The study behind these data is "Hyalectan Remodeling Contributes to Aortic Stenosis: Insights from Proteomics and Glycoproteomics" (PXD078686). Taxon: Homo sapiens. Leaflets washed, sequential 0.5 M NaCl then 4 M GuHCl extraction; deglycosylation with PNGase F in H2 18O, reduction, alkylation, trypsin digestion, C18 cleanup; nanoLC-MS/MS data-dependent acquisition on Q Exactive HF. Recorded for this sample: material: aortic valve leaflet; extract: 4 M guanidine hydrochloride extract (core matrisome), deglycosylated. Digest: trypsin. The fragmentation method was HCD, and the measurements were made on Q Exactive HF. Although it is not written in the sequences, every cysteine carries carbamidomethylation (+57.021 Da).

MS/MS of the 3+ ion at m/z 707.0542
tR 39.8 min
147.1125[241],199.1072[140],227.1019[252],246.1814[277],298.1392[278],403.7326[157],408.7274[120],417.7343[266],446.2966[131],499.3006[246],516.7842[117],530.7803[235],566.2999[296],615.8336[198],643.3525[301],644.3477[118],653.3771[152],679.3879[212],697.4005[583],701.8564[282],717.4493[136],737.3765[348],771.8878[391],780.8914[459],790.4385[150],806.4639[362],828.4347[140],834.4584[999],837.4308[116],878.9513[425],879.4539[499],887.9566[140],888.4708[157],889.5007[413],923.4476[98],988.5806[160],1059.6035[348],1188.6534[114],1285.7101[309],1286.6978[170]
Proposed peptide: GRVSVPTHPEAVGDASLTVVK
Conf.: very high
Modified residues: none | Bonds covered: 15 of 20 | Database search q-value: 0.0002 | Protein match: Versican core protein (VCAN, P13611) | Organism: Homo sapiens | Residues the ladder does not order: G1-V5, P6-T7
Assigned peaks: 834.4584 b8+, 697.4005 b7+, 879.4539 b18-NH3++, 780.8914 b16++, 878.9513 b18-H2O++, 889.5007 y9+, 771.8878 b16-H2O++, 806.4639 a8+, 737.3765 b15++, 1059.6035 y11+, 1285.7101 y13+, 643.3525 y13++, 566.2999 b11++, 701.8564 b14++, 298.1392 internal PEA, 246.1814 y2+, 417.7343 b8++, 227.1019 internal PE, 499.3006 b5+, 147.1125 y1+, 530.7803 b10++, 679.3879 b7-H2O+, 615.8336 b12++, 988.5806 y10+, 828.4347 b17-H2O++, 199.1072 internal PT, 887.9566 b18++, 717.4493 y7+, 446.2966 y4+, 408.7274 b8-H2O++, 644.3477 b13++, 837.4308 b17++, 1188.6534 y12+